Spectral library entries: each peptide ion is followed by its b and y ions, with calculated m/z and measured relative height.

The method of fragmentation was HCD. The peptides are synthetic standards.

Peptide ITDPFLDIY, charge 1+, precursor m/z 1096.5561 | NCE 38
182.081	11	y1
215.139	27	b2
295.165	22	y2
330.166	100	b3
427.219	65	b4
574.287	76	b5
687.371	15	b6
802.398	17	b7

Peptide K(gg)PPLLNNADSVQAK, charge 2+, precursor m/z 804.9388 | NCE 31
147.113	5	y1
218.150	9	y2
340.198	26	b2
346.208	7	y3
437.251	2	b3
532.309	11	y5
539.288	1	b9(2+)
550.335	8	b4
582.804	3	b10(2+)
635.344	17	y12(2+)
647.336	5	y6
663.419	7	b5
683.870	100	y13(2+)
696.367	2	b12(2+)
718.373	5	y7
777.462	2	b6
832.416	6	y8
891.505	1	b7
946.459	16	y9
962.542	2	b8
1059.543	19	y10
1077.569	4	b9
1164.601	2	b10
1172.627	4	y11
1263.669	4	b11
1269.680	48	y12
1366.733	9	y13
1391.728	2	b12

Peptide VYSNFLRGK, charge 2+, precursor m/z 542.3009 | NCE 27
147.113	1	y1
204.134	3	y2
263.139	29	b2
350.171	5	b3
360.235	5	y3
367.719	1	y6(2+)
411.235	29	y7(2+)
473.319	9	y4
492.767	46	y8(2+)
611.282	2	b5
620.388	10	y5
734.431	15	y6
821.463	100	y7
880.468	3	b7
937.489	1	b8
984.526	15	y8

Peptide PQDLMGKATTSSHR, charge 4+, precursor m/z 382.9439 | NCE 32
156.593	18	y2(2+)
175.119	57	y1
200.109	13	y3(2+)
226.119	29	b2
243.625	8	y4(2+)
294.148	10	y5(2+)
296.495	1	y8(3+)
312.178	40	y2
341.146	100	b3
344.672	6	y6(2+)
359.182	1	y10(3+)
380.191	6	y7(2+)
399.210	64	y3
421.215	2	b8(2+)
444.238	8	y8(2+)
454.230	63	b4
472.749	26	y9(2+)
486.242	90	y4
538.269	26	y10(2+)
585.270	10	b5
587.290	65	y5
594.811	2	y11(2+)
652.325	7	y12(2+)
688.337	50	y6
716.354	2	y13(2+)
759.374	67	y7
770.387	2	b7
944.491	9	y9

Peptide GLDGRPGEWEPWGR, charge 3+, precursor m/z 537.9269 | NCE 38
171.113	17	b2
175.119	15	y1
232.140	11	y2
258.140	15	y4(2+)
286.140	2	b3
418.220	19	y3
499.262	8	b5
515.273	100	y4
549.254	2	b10(2+)
557.259	7	y9(2+)
635.310	2	y10(2+)
644.315	10	y5
653.337	1	b7
663.821	54	y11(2+)
690.820	1	b12(2+)
721.334	81	y12(2+)
782.379	17	b8
830.394	9	y6
959.437	2	y7
968.458	6	b9
1016.458	3	y8
1097.501	3	b10
1113.511	18	y9

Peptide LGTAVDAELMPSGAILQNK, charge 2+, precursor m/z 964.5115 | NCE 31
147.113	5	y1
171.113	3	b2
261.156	11	y2
272.160	6	b3
343.198	5	b4
389.214	9	y3
442.266	4	b5
502.298	27	y4
557.293	10	b6
615.382	5	y5
686.420	3	y6
757.373	10	b8
830.473	3	y8
870.457	4	b9
927.526	100	y9
1058.566	33	y10
1171.650	18	y11
1300.693	11	y12
1371.730	9	y13
1486.757	20	y14

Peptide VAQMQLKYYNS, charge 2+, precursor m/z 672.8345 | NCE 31
106.050	6	y1
171.113	62	b2
220.093	46	y2
299.171	100	b3
383.156	6	y3
430.212	15	b4
458.232	6	y7(2+)
546.219	6	y4
558.270	21	b5
587.782	5	y9(2+)
671.354	16	b6
674.314	60	y5
787.398	46	y6
799.449	8	b7
915.457	34	y7
962.513	37	b8
1046.498	47	y8
1125.576	20	b9
1174.556	8	y9

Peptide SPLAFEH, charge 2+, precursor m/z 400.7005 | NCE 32
156.077	100	y1
185.092	23	b2
285.119	27	y2
298.176	5	b3
357.184	18	y6(2+)
369.213	2	b4
432.188	21	y3
503.225	44	y4
616.309	30	y5
713.362	2	y6

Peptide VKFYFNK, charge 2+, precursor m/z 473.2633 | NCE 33
147.113	23	y1
228.171	18	b2
261.156	63	y2
375.239	11	b3
408.224	64	y3
423.729	36	y6(2+)
538.302	2	b4
571.287	41	y4
718.356	100	y5
846.451	19	y6

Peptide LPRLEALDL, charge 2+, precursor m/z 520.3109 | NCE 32
132.102	56	y1
211.144	1	b2
247.129	74	y2
305.190	4	b5(2+)
340.708	9	b6(2+)
360.213	2	y3
367.245	6	b3
397.250	1	b7(2+)
454.764	9	b8(2+)
480.329	3	b4
609.372	33	b5
680.409	100	b6
793.493	71	b7
829.478	3	y7
908.520	87	b8
926.531	12	y8

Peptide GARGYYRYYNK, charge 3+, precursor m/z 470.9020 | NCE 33
129.066	7	b2
147.113	22	y1
261.156	8	y2
285.167	8	b3
342.188	5	b4
412.712	100	b7(2+)
424.219	2	y3
494.243	29	b8(2+)
505.252	16	b5
563.769	5	y8(2+)
575.775	34	b9(2+)
587.282	6	y4
632.797	72	b10(2+)
668.315	13	b6

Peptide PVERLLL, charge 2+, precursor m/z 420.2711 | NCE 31
132.102	8	y1
197.128	8	b2
241.640	9	b4(2+)
245.186	2	y2
298.182	13	b5(2+)
354.724	5	b6(2+)
482.272	10	b4
514.371	10	y4
595.356	14	b5
643.414	78	y5
708.440	11	b6
742.482	100	y6

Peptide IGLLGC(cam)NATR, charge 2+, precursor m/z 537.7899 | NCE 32
171.113	15	b2
175.119	4	y1
276.167	3	y2
284.197	32	b3
311.142	1	y5(2+)
347.204	3	y3
396.195	6	y7(2+)
397.281	2	b4
452.737	3	y8(2+)
461.247	5	y4
621.277	12	y5
678.299	100	y6
791.383	50	y7
904.467	8	y8
961.488	32	y9

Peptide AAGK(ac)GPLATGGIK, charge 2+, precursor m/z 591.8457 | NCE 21
143.081	5	b2
147.113	4	y1
200.103	2	b3
370.208	40	b4
374.240	5	y4
427.230	17	b5
475.287	9	y5
492.298	12	y10(2+)
520.809	66	y11(2+)
546.325	8	y6
556.327	11	y12(2+)
637.367	4	b7
708.404	5	b8
756.461	33	y8
809.452	2	b9
813.483	100	y9
983.588	2	y10
1036.579	4	b12
1040.610	10	y11